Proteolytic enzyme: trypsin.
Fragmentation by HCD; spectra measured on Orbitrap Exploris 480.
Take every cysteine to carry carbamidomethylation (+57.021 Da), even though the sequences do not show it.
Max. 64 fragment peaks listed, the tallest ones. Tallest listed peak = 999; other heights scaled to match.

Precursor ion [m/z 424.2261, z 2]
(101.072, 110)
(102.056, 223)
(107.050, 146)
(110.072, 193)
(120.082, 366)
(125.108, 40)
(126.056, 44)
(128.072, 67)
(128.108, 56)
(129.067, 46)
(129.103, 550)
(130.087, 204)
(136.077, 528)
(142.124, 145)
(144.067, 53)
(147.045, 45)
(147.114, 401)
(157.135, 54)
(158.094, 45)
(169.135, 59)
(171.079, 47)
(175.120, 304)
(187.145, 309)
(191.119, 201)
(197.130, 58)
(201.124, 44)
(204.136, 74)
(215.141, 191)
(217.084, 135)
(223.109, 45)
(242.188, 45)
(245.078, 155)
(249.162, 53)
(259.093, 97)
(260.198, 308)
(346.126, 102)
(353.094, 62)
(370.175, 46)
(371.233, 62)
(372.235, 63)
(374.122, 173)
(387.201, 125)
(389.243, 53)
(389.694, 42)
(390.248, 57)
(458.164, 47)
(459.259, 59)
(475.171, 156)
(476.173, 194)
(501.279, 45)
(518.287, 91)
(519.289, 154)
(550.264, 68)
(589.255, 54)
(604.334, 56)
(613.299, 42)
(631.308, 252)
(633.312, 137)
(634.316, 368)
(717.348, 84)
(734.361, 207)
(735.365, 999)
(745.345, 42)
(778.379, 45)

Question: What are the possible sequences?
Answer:
1) ITDEELK (0.90)
2) LTDEEIK (0.05)

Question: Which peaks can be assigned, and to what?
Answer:
- 102.056: imm. E
- 129.103: y1-H2O
- 130.087: y1-NH3
- 147.114: y1
- 187.145: a2
- 197.130: b2-H2O
- 215.141: b2
- 242.188: y2-H2O
- 260.198: y2
- 346.126: internal-TDE
- 371.233: y3-H2O
- 374.122: internal-DEE
- 389.243: y3
- 475.171: internal-TDEE
- 518.287: y4
- 633.312: y5
- 734.361: y6